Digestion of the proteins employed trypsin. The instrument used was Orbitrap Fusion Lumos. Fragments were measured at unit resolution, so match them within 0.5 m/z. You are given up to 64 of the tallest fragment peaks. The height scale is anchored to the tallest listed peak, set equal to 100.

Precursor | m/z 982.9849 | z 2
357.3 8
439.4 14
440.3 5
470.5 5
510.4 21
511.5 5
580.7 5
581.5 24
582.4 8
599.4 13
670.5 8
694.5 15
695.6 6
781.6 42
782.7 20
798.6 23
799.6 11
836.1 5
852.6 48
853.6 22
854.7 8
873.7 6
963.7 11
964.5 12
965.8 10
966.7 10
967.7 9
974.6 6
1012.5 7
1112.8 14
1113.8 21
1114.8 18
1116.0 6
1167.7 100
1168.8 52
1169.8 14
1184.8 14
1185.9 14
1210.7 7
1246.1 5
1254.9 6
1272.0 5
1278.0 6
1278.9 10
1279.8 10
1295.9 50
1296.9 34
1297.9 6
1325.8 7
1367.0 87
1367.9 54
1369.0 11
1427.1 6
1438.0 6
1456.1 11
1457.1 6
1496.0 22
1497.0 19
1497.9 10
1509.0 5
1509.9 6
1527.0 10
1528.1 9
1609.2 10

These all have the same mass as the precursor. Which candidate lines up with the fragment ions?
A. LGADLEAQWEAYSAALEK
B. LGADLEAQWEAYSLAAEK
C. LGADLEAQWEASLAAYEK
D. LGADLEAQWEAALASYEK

C - LGADLEAQWEASLAAYEK.

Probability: 99%
Explained peaks:
m/z 357.3: b4+
m/z 439.4: y3+
m/z 440.3: y3+ isotope
m/z 470.5: b5+
m/z 510.4: y4+
m/z 511.5: y4+ isotope
m/z 581.5: y5+ or b6-H2O+
m/z 599.4: b6+
m/z 670.5: b7+
m/z 694.5: y6+
m/z 695.6: y6+ isotope
m/z 781.6: y7+
m/z 782.7: y7+ isotope
m/z 798.6: b8+
m/z 799.6: b8+ isotope
m/z 852.6: y8+
m/z 853.6: y8+ isotope
m/z 963.7: y9-H2O+
m/z 1113.8: b10+
m/z 1114.8: b10+ isotope
m/z 1167.7: y10+
m/z 1168.8: y10+ isotope
m/z 1184.8: b11+
m/z 1254.9: b12-NH3+
m/z 1295.9: y11+
m/z 1296.9: y11+ isotope
m/z 1367.0: y12+
m/z 1367.9: y12+ isotope
m/z 1438.0: b14-H2O+
m/z 1496.0: y13+
m/z 1497.0: y13+ isotope
m/z 1509.0: b15-H2O+
m/z 1509.9: b15-NH3+
m/z 1527.0: b15+
m/z 1528.1: b15+ isotope